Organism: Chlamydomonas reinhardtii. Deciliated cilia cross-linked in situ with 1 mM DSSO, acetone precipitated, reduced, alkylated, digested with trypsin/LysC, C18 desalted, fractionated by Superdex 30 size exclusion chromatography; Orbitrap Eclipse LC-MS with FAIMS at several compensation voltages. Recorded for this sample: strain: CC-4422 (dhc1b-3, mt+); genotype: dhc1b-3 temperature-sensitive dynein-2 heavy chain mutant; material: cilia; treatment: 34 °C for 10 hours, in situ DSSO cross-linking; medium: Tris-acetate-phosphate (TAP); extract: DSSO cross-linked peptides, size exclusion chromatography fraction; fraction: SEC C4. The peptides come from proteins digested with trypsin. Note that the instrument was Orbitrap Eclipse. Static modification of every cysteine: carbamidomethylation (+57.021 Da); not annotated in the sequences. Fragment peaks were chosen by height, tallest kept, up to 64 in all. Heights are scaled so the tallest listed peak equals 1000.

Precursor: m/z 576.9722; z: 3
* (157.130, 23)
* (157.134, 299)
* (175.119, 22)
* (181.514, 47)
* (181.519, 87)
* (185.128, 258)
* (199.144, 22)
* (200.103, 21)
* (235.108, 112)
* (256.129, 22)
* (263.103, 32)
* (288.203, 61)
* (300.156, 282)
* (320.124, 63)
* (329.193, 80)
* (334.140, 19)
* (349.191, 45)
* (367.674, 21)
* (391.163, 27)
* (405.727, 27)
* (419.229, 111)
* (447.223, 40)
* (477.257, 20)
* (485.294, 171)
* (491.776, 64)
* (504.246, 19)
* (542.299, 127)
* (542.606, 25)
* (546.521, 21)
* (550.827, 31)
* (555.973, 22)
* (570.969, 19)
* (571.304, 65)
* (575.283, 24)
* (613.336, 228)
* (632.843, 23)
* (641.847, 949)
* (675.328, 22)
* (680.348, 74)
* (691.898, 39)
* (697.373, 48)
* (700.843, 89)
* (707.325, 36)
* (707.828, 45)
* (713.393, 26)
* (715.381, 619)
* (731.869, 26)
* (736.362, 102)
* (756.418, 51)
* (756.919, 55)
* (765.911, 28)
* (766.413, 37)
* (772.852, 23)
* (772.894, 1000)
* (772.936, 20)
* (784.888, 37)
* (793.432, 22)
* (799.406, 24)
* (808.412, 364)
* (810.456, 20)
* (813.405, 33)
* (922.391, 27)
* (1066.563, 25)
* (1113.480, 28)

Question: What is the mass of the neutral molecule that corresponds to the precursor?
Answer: 1727.895 Da, the result of (m/z minus 1.00728) times 3.

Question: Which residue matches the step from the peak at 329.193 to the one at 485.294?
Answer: Spacing 156.101 -> arginine (R), residue mass 156.101.

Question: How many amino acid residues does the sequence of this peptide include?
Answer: Number of residues: 17.

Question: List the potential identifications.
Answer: LADFGAATTALPDRPGR - 99%

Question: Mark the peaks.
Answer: 157.134 = a2 | 175.119 = y1 | 185.128 = b2 | 200.103 = int. GAA | 235.108 = int. DF-CO | 263.103 = int. DF | 300.156 = b3 | 320.124 = int. DFG | 329.193 = y3 | 334.140 = int. ADF | 349.191 = y6^2 | 391.163 = int. ADFG | 419.229 = a4 | 447.223 = b4 | 477.257 = y14^3 | 485.294 = y4 | 491.776 = y9^2 | 504.246 = b5 | 542.299 = y10^2 | 570.969 = precursor-H2O^3 | 575.283 = b6 | 613.336 = y12^2 | 632.843 = y13-H2O^2 | 641.847 = y13^2 | 680.348 = y6-NH3 | 697.373 = y6 | 715.381 = y14^2 | 772.894 = y15^2 | 793.432 = y7-NH3 | 799.406 = y16-H2O^2 | 808.412 = y16^2 | 810.456 = y7 | 1066.563 = y10-NH3